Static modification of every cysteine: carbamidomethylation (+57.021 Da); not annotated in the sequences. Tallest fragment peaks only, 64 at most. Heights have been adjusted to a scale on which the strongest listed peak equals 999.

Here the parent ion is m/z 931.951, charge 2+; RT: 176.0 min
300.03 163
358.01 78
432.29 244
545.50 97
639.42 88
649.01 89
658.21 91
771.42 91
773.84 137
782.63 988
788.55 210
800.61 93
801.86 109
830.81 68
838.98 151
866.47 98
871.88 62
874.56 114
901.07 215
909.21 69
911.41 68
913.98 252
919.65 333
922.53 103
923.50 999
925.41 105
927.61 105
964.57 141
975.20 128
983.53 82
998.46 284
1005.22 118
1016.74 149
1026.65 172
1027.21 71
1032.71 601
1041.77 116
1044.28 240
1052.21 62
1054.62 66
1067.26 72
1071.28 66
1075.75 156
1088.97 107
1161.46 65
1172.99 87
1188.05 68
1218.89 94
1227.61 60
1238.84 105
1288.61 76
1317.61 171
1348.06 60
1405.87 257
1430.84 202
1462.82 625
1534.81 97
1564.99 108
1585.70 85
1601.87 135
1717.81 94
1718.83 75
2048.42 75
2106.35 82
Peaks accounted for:
mz,ion
432.29,y4
545.50,y5
788.55,y7
919.65,y8
1032.71,y9
1405.87,y12
1462.82,y13
782.63,y14(2+)
838.98,y15(2+)
300.03,b2
1075.75,b9
1601.87,b14
771.42,y7-NH3
Suggested sequence: WLTGPFEIMNEIGIDK
P(correct): 99%
Close rivals: -
Formula: C86H131N19O25S
Theoretical neutral mass: 1861.9284 Da
Intensity explained: 39%
Bonds covered: 10 of 15
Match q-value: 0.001
Source protein: enoyl-CoA hydratase (dnm_055620, A0A975BPW0)
Position in protein: 322-337
Protein's organism: Desulfonema magnum
Residues whose order the peaks leave open: P5-E7, N10-E11, G13-I14, D15-K16

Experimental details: The material is from Desulfonema magnum str. Montpellier. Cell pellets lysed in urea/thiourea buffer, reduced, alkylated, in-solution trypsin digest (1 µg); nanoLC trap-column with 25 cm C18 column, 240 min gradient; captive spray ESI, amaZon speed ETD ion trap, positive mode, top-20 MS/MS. The sample: material: cells; medium: fumarate; extract: whole-cell lysate, in-solution tryptic digest (shotgun). The peptides result from digestion with trypsin. Measurements were performed with Bruker Daltonics amaZon series as the instrument. Low-resolution MS/MS; allow 0.5 m/z on fragment masses.